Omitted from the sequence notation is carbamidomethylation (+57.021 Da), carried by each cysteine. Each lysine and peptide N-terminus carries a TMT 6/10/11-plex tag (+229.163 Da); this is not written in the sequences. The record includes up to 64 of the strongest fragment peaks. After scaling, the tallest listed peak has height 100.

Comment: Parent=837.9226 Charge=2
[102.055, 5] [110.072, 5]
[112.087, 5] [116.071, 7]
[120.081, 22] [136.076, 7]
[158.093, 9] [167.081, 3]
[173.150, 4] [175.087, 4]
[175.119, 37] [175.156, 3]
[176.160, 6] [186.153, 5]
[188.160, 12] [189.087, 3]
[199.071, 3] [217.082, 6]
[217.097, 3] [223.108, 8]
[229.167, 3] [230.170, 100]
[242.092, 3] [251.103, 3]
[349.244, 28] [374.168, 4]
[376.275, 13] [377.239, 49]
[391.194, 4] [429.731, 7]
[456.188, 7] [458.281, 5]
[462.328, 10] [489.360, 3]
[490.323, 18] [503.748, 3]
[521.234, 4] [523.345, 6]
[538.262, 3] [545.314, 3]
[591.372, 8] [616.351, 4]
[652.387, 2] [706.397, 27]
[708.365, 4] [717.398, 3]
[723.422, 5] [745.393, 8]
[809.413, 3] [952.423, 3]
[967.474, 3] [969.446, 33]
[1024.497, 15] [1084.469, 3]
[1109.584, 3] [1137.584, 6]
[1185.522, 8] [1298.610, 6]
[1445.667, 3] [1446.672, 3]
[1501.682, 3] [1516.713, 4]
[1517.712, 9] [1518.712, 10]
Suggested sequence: FITDCTGLFSER
Match probability: 99%
Calculated monoisotopic mass: 1673.8286 Da
Precursor mass error: +1.2 ppm
Bond coverage: 10 of 11
Source protein: E3 UFM1-protein ligase 1 (Ufl1, Q8CCJ3)
Organism: Mus musculus
Measured neutral mass: 1673.831 Da
Order not shown by the fragments: S10-E11
Peak annotations: intact tag 230.170, b1 377.239, y1 175.119, y8 969.446, a1 349.244, b4 706.397, imm. F 120.081, b2 490.323, b7 1024.497, a2 462.328, y1-NH3 158.093, y10 1185.522, b3 591.372, y11 1298.610, internal TD 217.082, b8 1137.584, imm. R-NH3 112.087, imm. E 102.055, y4-NH3 521.234, y3-NH3 374.168, y6 708.365, y3 391.194, y8-NH3 952.423, y7 809.413, internal TD-CO 189.087, y4 538.262, a8 1109.584, b6 967.474, y9 1084.469, internal TD-H2O 199.071

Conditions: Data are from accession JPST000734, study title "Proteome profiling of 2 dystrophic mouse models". The sample is from Mus musculus. The sample: strain: C57BL/6 background; material: tibialis anterior muscle; health: mixed: healthy and Duchenne muscular dystrophy models; time: 80 weeks of age; multiplexed genotypes: wild type, mdx, mdx52 (3 mice each); fraction: IEF fraction 35. Cleaved with trypsin. MS2 spectra: HCD, acquired on Q Exactive.